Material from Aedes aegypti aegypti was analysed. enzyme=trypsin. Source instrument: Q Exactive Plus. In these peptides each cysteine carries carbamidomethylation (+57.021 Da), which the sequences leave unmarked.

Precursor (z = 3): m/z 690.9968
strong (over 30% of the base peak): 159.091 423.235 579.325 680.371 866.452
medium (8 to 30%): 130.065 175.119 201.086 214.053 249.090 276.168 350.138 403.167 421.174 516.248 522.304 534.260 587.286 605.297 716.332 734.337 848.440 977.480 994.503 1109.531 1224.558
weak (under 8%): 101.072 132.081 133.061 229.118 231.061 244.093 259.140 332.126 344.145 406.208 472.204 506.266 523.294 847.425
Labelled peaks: 175.12 y1 +R | 276.17 y2 +T | 423.24 y3 +F | 522.30 y4 +V | 579.33 y5 +G | 680.37 y6 +T | 866.45 y7 +W | 994.50 y8 +Q | 1109.53 y9 +D | 1224.56 y10 +D | 249.09 b2 +TM(+15.99) | 350.14 b3 +T | 421.17 b4 +A | 534.26 b5 +L | 605.30 b6 +A | 734.34 b7 +E | 847.43 b8 +L | 259.14 y2-NH3 | 406.21 y3-NH3 | 848.44 y7-H2O | 977.48 y8-NH3 | 332.13 b3-H2O | 403.17 b4-H2O | 516.25 b5-H2O | 587.29 b6-H2O | 716.33 b7-H2O | 506.27 a5 | 201.09 int. AE | 229.12 int. LD | 231.06 int. DD | 244.09 int. DQ | 344.15 int. LDD | 472.20 int. LDDQ | 101.07 immonium Q | 159.09 immonium W
Best match: TM(+15.99)TALAELDDQWTGVFTR
Estimated probability: 99%
Formula: C90H139N23O31S
Explained intensity: 92%
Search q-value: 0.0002
Order not fixed by the main ion series: T1-M2